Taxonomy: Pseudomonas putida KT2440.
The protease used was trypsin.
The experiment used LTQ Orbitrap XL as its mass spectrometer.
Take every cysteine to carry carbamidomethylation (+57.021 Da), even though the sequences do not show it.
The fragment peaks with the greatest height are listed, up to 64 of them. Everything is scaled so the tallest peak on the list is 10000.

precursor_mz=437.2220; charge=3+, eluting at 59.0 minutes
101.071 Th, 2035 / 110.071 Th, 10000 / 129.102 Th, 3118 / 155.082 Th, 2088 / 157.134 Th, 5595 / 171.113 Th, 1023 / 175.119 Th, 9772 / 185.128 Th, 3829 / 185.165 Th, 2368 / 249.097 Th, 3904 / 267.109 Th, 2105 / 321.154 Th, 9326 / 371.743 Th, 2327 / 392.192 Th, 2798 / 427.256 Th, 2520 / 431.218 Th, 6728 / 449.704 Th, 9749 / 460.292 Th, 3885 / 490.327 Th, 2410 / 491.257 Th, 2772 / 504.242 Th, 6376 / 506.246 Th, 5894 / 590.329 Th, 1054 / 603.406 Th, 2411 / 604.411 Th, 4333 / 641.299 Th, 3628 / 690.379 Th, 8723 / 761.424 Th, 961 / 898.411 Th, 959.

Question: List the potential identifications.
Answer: QAVIDAAHEAER, 99%

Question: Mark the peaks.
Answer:
175.12 → y1
504.24 → y4
641.30 → y5
321.15 → y5(2+)
392.19 → y7(2+)
449.70 → y8(2+)
506.25 → y9(2+)
101.07 → a1
431.22 → p-18(3+)
171.11 → AV internal
249.10 → HE-18 internal
267.11 → HE internal
110.07 → imm H

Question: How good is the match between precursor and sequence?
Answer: Error +1.5 ppm vs. calculated m/z 437.2214.